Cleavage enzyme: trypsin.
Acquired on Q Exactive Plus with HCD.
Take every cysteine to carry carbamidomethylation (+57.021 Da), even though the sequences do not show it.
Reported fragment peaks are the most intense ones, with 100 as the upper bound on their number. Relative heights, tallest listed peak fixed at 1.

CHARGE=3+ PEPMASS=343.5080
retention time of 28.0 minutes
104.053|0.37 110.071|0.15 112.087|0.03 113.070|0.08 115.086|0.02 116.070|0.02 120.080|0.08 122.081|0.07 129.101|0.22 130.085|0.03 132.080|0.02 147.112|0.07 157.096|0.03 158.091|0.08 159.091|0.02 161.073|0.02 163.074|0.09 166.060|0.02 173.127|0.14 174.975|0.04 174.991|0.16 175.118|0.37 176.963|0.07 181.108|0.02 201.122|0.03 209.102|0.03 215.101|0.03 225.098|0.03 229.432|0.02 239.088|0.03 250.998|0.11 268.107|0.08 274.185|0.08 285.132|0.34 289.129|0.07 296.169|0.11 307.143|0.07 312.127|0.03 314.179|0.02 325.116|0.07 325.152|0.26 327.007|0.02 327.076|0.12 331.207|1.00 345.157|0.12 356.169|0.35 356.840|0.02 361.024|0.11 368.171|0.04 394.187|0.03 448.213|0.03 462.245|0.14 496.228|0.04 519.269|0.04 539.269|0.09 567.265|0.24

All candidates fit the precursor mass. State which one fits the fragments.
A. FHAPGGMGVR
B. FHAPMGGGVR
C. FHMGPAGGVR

FHAPGGMGVR, candidate A.

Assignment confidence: 99%
Peak assignments: {"y1": 175.118, "y2": 274.185, "y3": 331.207, "y4": 462.245, "y5": 519.269, "b2": 285.132, "b3": 356.169, "b6": 567.265, "y1-NH3": 158.091, "y3-NH3": 314.179, "a6": 539.269, "internal-GV-CO": 129.101, "internal-GV": 157.096, "internal-HA-CO": 181.108, "internal-HA": 209.102, "internal-GMGV": 345.157, "immonium M": 104.053, "immonium H": 110.071, "immonium R-NH3": 112.087, "immonium F": 120.080}